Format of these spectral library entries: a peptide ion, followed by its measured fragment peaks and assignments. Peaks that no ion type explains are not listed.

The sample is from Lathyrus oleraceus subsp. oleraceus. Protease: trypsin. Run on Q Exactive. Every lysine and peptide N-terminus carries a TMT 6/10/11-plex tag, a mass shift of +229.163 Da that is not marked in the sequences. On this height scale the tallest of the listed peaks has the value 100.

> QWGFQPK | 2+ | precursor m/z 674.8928
(120.081,8%) = immonium F
(159.092,4%) = immonium W
(230.170,100%) = intact tag
(330.234,28%) = a1
(358.228,51%) = b1
(376.275,20%) = y1
(391.176,3%) = int. WGF
(473.328,82%) = y2
(516.313,9%) = a2
(519.234,2%) = int. WGFQ
(544.309,13%) = b2
(573.332,2%) = a3
(583.376,4%) = y3-H2O
(584.359,13%) = y3-NH3
(601.330,25%) = b3
(601.386,4%) = y3
(720.403,20%) = a4
(748.398,20%) = b4
(748.459,3%) = y4
(805.477,9%) = y5
(848.460,9%) = a5
(876.455,25%) = b5
(991.558,11%) = y6
(1348.778,20%) = p
How sure: 99%